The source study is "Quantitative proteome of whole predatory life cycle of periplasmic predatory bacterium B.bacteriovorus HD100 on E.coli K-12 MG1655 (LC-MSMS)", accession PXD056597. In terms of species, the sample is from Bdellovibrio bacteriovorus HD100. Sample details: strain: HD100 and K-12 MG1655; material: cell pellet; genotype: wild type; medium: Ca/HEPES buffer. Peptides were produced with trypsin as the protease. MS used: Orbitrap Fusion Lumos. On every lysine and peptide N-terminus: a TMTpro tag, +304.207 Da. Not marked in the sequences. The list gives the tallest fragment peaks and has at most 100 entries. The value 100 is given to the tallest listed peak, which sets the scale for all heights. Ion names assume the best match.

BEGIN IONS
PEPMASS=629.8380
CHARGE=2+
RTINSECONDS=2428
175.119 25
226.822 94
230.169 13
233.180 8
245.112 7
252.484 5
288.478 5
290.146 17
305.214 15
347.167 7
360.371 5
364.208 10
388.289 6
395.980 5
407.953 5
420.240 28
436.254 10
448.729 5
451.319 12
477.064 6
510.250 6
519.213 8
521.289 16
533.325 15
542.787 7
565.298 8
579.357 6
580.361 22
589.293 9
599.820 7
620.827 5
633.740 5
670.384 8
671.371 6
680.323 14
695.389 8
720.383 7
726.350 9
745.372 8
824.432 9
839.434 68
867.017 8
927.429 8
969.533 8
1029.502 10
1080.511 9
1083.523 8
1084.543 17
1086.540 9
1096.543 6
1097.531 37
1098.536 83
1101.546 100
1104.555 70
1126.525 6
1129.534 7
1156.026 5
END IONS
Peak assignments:
175.119,y1 +R
290.146,y2 +D
589.293,y5 +GLE
726.350,y6 +H
839.434,y7 +I
420.240,b1 +D
533.325,b2 +I
670.384,b3 +H
364.208,b4++ +G
969.533,b6 +LE
542.787,b7++ +D
620.827,precursor-H2O++
305.214,cleaved tag
Shortlist: {"DIHGLEDR": 0.99}
PTMs: only the fixed ones; Backbone bonds with an ion: 6 of 7; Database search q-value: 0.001; Organism: Bdellovibrio bacteriovorus